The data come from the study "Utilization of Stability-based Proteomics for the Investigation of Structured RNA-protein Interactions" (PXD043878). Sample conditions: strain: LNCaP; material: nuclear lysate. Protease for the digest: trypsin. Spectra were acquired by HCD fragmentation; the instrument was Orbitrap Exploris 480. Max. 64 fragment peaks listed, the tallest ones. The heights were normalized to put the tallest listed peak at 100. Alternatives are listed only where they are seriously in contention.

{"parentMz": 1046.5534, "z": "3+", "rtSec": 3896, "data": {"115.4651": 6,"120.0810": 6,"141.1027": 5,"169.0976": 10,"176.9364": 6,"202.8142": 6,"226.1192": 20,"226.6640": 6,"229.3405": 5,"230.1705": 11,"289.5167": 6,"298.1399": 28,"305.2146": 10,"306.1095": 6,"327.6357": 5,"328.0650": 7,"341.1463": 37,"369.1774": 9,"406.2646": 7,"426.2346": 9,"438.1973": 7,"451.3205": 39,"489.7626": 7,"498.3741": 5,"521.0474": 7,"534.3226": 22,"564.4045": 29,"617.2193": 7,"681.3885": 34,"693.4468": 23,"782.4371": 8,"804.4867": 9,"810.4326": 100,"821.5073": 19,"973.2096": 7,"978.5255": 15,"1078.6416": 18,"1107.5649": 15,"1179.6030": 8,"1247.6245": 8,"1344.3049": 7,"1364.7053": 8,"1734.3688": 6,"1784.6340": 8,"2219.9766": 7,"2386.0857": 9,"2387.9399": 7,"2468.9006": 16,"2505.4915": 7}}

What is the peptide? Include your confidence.
[TMTpro]-TGAFEPAEASVNPQDLQGSLQELK[TMTpro]
Confidence: near certain

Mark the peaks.
imm. F 120.0810, internal PA-CO 141.1027, internal PA 169.0976, internal PQ 226.1192, internal EPA 298.1399, intact tag 305.2146, internal PQD 341.1463, internal PAEA 369.1774, b1 406.2646, y1 451.3205, b3 534.3226, y2 564.4045, b4 681.3885, y3 693.4468, a5 782.4371, y4-NH3 804.4867, b5 810.4326, y4 821.5073, b7 978.5255, y7 1078.6416, b8 1107.5649, b10-H2O 1247.6245, b11 1364.7053

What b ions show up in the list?
b1, b3, b4, b5, b7, b8 and b11.

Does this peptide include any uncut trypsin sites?
No missed cleavages.

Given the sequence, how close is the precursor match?
By calculation the m/z is 1046.5585, which means an error of -4.9 ppm.